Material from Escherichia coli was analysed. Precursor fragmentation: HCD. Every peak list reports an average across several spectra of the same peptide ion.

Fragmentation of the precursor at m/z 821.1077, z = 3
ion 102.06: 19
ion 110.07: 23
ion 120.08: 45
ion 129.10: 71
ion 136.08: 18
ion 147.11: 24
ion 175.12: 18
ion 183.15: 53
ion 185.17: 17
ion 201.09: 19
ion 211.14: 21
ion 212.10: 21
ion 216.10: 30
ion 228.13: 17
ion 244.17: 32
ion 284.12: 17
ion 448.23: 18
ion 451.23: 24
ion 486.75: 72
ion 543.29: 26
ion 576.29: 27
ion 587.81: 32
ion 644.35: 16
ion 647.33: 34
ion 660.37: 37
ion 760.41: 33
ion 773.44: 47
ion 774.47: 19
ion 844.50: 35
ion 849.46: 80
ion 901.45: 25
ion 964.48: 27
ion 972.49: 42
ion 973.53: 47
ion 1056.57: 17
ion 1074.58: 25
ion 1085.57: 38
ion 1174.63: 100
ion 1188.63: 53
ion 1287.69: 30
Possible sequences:
- KFGVEVIAETNVPLDPNVHQAIA	0.90
Modifications: none
Elemental formula: C111H177N29O34
Theoretical neutral mass: 2460.3013 Da
Explained intensity: 68%
Backbone bonds with an ion: 9 of 22
From protein: Protein GrpE (grpE, P09372)
Location: 136-158
Order not shown by the fragments: K1-V6, P13-L14, P16-A23
Fragment assignments: 102.06 = immonium E; 110.07 = immonium H; 120.08 = immonium F; 183.15 = PL-28 internal; 201.09 = AE internal; 211.14 = PL internal; 212.10 = PN internal; 216.10 = TN internal; 448.23 = PNVH internal; 543.29 = b5-18; 576.29 = PNVHQ internal; 587.81 = y11^2; 644.35 = b12^2; 647.33 = PNVHQA internal; 660.37 = b6; 773.44 = b7; 844.50 = b8; 849.46 = y8; 964.48 = y9; 973.53 = b9; 1056.57 = b10-18; 1074.58 = b10; 1085.57 = b20-18^2; 1174.63 = y11; 1188.63 = b11; 1287.69 = b12